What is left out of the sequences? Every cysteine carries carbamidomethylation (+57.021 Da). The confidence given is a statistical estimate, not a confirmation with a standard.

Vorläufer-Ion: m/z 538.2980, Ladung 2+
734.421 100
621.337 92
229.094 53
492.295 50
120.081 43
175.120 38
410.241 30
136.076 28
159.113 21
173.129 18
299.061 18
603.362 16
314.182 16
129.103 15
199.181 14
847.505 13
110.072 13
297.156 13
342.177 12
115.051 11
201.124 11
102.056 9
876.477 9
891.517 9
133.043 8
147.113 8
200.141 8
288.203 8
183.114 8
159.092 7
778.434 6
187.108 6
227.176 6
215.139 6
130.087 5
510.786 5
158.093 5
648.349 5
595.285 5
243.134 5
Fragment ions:
- 175.120: y1+
- 288.203: y2+
- 492.295: y4+
- 621.337: y5+
- 734.421: y6+
- 847.505: y7+
- 115.051: b2+
- 229.094: b3+
- 342.177: b4+
- 158.093: y1-NH3+
- 314.182: a4+
- 199.181: LL-CO internal
- 215.139: LE-CO internal
- 227.176: LL internal
- 243.134: LE internal
- 102.056: immonium E
- 120.081: immonium F
Shortlist:
1. GGNLLEGFLR (confidence 99%)
Monoisotopic mass: 1074.5822 Da | Share of listed intensity explained: 64% | Bonds covered: 7 of 9 | Residues whose order the peaks leave open: G7-F8

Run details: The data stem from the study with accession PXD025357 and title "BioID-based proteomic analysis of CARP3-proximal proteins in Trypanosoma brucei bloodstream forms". Derived from Trypanosoma brucei. Sample details: material: cells; time: bloodstream form. The proteins underwent trypsin digestion. Spectra from Q Exactive. Fragment m/z values are singly charged equivalents where a charge could be assigned, and as recorded otherwise.